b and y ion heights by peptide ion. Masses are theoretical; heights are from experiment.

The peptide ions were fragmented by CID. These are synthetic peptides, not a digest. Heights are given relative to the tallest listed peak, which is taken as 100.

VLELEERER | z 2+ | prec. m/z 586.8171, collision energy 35
<peaks>
{175.119, 24} = y1;
{213.160, 22} = b2;
{295.156, 18} = y4 2+;
{304.162, 19} = y2;
{342.202, 22} = b3;
{359.678, 6} = y5 2+;
{416.220, 100} = y6 2+;
{435.240, 2} = b7 2+;
{455.286, 6} = b4;
{460.263, 48} = y3;
{480.741, 33} = y7 2+;
{499.761, 3} = b8 2+;
{537.283, 33} = y8 2+;
{713.372, 7} = b6;
{718.348, 13} = y5;
{831.432, 12} = y6;
{869.473, 13} = b7;
{960.474, 11} = y7;
{998.515, 98} = b8
</peaks>

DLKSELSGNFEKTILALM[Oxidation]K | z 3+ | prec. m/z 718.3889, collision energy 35
<peaks>
{229.118, 5} = b2;
{239.638, 3} = y4 2+;
{294.148, 17} = y2;
{296.180, 2} = y5 2+;
{343.690, 10} = b6 2+;
{352.722, 2} = y6 2+;
{357.213, 10} = b3;
{387.206, 3} = b7 2+;
{403.246, 2} = y7 2+;
{407.232, 24} = y3;
{415.716, 3} = b8 2+;
{444.245, 9} = b4;
{467.294, 3} = y8 2+;
{472.738, 5} = b9 2+;
{478.269, 64} = y4;
{531.815, 7} = y9 2+;
{546.272, 7} = b10 2+;
{573.288, 19} = b5;
{591.353, 90} = y5;
{605.349, 12} = y10 2+;
{610.793, 16} = b11 2+;
{662.371, 14} = y11 2+;
{674.841, 62} = b12 2+;
{686.372, 47} = b6;
{690.881, 60} = y12 2+;
{704.438, 55} = y6;
{725.365, 5} = b13 2+;
{734.397, 17} = y13 2+;
{773.404, 28} = b7;
{781.907, 36} = b14 2+;
{790.939, 34} = y14 2+;
{805.485, 83} = y7;
{830.425, 14} = b8;
{838.449, 38} = b15 2+;
{855.461, 21} = y15 2+;
{873.967, 28} = b16 2+;
{898.977, 100} = y16 2+;
{930.509, 24} = b17 2+;
{933.580, 7} = y8;
{944.468, 3} = b9;
{963.024, 55} = y17 2+;
{1004.027, 21} = b18 2+;
{1019.566, 3} = y18 2+;
{1062.623, 3} = y9;
{1209.691, 2} = y10;
{1220.579, 2} = b11;
{1348.674, 2} = b12
</peaks>

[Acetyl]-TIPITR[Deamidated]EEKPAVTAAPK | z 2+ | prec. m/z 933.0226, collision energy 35
<peaks>
{315.203, 3} = y3;
{354.202, 6} = b3;
{386.240, 2} = y4;
{467.286, 4} = b4;
{487.287, 10} = y5;
{568.334, 11} = b5;
{586.356, 2} = y6;
{640.348, 3} = b11 2+;
{689.882, 4} = b12 2+;
{699.883, 12} = y13 2+;
{725.419, 1} = b6;
{754.446, 39} = y8;
{804.951, 100} = y15 2+;
{811.443, 1} = b15 2+;
{854.462, 4} = b7;
{861.493, 7} = y16 2+;
{882.541, 24} = y9;
{983.504, 3} = b8;
{1011.583, 17} = y10;
{1111.599, 1} = b9;
{1140.626, 66} = y11;
{1297.711, 3} = y12;
{1378.758, 4} = b12;
{1398.759, 6} = y13;
{1511.843, 2} = y14;
{1550.842, 2} = b14;
{1608.896, 3} = y15;
{1621.880, 13} = b15
</peaks>

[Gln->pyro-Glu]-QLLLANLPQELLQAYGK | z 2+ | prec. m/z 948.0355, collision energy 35
<peaks>
{338.207, 12} = b3;
{367.198, 9} = y3;
{438.235, 13} = y4;
{451.292, 17} = b4;
{461.256, 5} = y8 2+;
{522.329, 24} = b5;
{525.285, 15} = y9 2+;
{566.293, 24} = y5;
{573.811, 16} = y10 2+;
{630.353, 1} = y11 2+;
{636.372, 28} = b6;
{679.377, 19} = y6;
{687.375, 11} = y12 2+;
{722.893, 17} = y13 2+;
{749.456, 93} = b7;
{779.435, 20} = y14 2+;
{792.461, 17} = y7;
{835.977, 34} = y15 2+;
{846.508, 16} = b8;
{892.519, 27} = y16 2+;
{921.504, 11} = y8;
{974.567, 2} = b9;
{1049.563, 6} = y9;
{1103.609, 5} = b10;
{1146.615, 100} = y10;
{1216.694, 8} = b11;
{1259.699, 24} = y11;
{1329.778, 11} = b12;
{1373.742, 24} = y12;
{1444.779, 8} = y13;
{1457.836, 3} = b13;
{1528.873, 19} = b14;
{1670.948, 2} = y15;
{1691.937, 16} = b15;
{1748.958, 2} = b16
</peaks>

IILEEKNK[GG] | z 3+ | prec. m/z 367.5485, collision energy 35
<peaks>
{227.175, 20} = b2;
{261.156, 2} = y1;
{316.672, 1} = y4 2+;
{340.259, 1} = b3;
{375.199, 4} = y2;
{381.193, 4} = y5 2+;
{437.735, 100} = y6 2+;
{469.302, 2} = b4;
{494.277, 22} = y7 2+;
{503.294, 1} = y3;
{632.336, 11} = y4;
{761.379, 2} = y5
</peaks>

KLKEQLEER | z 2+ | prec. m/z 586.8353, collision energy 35
<peaks>
{175.119, 16} = y1;
{242.186, 13} = b2;
{304.162, 70} = y2;
{370.281, 16} = b3;
{402.198, 2} = y6 2+;
{433.204, 14} = y3;
{466.246, 73} = y7 2+;
{499.324, 14} = b4;
{522.788, 95} = y8 2+;
{546.288, 27} = y4;
{627.382, 3} = b5;
{674.347, 60} = y5;
{740.466, 6} = b6;
{803.389, 100} = y6;
{869.509, 76} = b7;
{931.484, 89} = y7;
{998.552, 35} = b8;
{1044.568, 59} = y8
</peaks>